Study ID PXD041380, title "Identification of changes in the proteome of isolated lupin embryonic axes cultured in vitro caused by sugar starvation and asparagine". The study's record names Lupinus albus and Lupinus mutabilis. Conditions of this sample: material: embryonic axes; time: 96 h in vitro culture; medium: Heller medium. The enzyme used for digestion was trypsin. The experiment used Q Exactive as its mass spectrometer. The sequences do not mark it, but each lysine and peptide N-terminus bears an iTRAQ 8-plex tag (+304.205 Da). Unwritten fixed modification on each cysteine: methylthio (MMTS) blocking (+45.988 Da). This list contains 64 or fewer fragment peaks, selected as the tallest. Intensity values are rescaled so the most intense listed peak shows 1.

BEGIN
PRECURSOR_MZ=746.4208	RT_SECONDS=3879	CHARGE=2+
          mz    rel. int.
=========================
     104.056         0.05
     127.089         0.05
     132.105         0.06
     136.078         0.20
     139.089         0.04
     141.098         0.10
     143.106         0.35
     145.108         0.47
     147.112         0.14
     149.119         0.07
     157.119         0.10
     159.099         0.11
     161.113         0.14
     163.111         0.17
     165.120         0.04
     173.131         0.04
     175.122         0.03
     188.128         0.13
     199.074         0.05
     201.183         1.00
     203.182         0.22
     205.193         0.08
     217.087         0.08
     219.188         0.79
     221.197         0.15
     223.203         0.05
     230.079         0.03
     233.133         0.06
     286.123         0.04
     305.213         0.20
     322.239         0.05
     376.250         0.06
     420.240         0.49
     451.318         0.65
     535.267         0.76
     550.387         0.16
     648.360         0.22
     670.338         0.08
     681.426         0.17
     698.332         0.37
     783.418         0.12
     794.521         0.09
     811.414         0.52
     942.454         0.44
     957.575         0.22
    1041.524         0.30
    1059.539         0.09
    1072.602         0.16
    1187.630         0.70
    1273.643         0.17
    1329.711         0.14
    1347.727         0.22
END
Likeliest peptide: DDYLMVK (0.99)
PTMs: only the fixed ones
Molecular formula: C53[13C]14H110N14[15N]2O19S
Monoisotopic mass: 1490.8264 Da
Cleavages seen: 6 of 6
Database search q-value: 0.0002
Residues the ladder does not order: none
Marked peaks:
136.08: imm Y
305.21: cleaved tag
420.24: b1
451.32: y1
535.27: b2
550.39: y2
670.34: a3
681.43: y3
698.33: b3
783.42: a4
811.41: b4
942.45: b5
957.58: y5
1041.52: b6
1072.60: y6